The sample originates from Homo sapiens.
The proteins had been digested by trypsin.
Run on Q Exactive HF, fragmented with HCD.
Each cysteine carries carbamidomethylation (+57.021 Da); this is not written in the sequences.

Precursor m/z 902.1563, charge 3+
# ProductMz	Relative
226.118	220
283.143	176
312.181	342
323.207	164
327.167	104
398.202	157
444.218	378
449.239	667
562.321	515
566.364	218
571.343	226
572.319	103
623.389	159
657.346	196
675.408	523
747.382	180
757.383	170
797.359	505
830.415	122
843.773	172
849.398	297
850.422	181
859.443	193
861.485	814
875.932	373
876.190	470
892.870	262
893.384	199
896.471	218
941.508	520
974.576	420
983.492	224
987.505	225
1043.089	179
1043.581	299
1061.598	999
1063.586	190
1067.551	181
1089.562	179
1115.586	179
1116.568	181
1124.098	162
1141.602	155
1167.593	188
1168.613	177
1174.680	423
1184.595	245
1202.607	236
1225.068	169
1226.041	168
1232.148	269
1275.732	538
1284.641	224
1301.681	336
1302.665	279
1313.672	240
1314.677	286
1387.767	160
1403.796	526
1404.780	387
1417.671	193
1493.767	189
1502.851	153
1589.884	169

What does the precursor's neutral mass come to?
Take the m/z, subtract 1.00728, multiply what remains by 3, and you get 2703.447 Da.

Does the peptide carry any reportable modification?
No, none to report.

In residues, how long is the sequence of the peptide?
A total of 23 residues.

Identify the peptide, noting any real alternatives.
KLSELSNSQQSVQTLSLWLIHHR
Conf.: very high

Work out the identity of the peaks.
mz,ion
312.181,y2
449.239,y3
562.321,y4
675.408,y5
861.485,y6
974.576,y7
1061.598,y8
1174.680,y9
1275.732,y10
1403.796,y11
1502.851,y12
1589.884,y13
1067.551,y18 2+
1124.098,y19 2+
1232.148,y21 2+
571.343,b5
859.443,b8
987.505,b9
1115.586,b10
1202.607,b11
1301.681,b12
1043.581,y8-H2O
1184.595,b11-H2O
1284.641,b12-NH3
757.383,b14-NH3 2+
896.471,precursor-NH3 3+

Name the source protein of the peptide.
Regulation of nuclear pre-mRNA domain-containing protein 1B (RPRD1B, Q9NQG5), residues 12 to 34; it is shared, with other genes numbering 1.

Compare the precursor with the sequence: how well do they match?
The error is +0.5 ppm relative to the theoretical m/z of 902.1558.